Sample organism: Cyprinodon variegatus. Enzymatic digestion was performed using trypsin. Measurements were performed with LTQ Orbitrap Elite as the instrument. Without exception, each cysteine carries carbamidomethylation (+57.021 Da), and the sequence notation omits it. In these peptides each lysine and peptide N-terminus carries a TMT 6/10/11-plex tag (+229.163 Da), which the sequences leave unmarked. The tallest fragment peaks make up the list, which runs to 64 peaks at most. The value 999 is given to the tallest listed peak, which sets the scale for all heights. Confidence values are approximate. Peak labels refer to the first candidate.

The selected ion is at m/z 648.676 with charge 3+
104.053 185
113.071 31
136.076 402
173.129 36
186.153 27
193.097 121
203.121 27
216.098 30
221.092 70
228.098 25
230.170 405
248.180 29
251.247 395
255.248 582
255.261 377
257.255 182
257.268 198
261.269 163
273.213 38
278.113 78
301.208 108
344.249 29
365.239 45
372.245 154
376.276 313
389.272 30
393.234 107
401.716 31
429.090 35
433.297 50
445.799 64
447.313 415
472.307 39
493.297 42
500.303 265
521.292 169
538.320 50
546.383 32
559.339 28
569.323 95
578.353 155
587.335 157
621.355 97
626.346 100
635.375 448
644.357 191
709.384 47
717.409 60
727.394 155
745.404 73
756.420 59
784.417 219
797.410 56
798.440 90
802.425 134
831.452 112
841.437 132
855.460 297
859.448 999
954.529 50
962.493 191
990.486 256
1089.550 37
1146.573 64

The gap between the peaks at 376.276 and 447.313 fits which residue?
The interval measures 71.037 and matches alanine (A), residue mass 71.037.

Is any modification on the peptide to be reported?
No, none to report.

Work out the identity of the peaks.
immonium M = 104.053, immonium Y = 136.076, int. GY-CO = 193.097, int. QS = 216.098, int. GY = 221.092, cleaved tag = 230.170, a1 = 273.213, int. GYG = 278.113, b1 = 301.208, a2 = 344.249, b2 = 372.245, y1 = 376.276, y2 = 447.313, a3 = 472.307, b3 = 500.303, a4 = 559.339, b4-H2O = 569.323, y3 = 578.353, b4 = 587.335, b5-H2O = 626.346, y4 = 635.375, b5 = 644.357, a6 = 717.409, b6-H2O = 727.394, b6 = 745.404, b7-H2O = 784.417, y5 = 798.440, b7 = 802.425, a8 = 831.452, b8-H2O = 841.437, y6 = 855.460, b8 = 859.448, y7 = 954.529, a9 = 962.493, b9 = 990.486, b10 = 1089.550, b11 = 1146.573

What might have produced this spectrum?
1. AAQSGTGGMVGYGMAK, probability 99%

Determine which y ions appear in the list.
y1, y2, y3, y4, y5, y6 and y7.

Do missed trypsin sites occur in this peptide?
No missed cleavages.

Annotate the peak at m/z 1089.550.
mz=1089.550; ion=b10; description=the first 10 residues (AAQSGTGGMV), charge 1+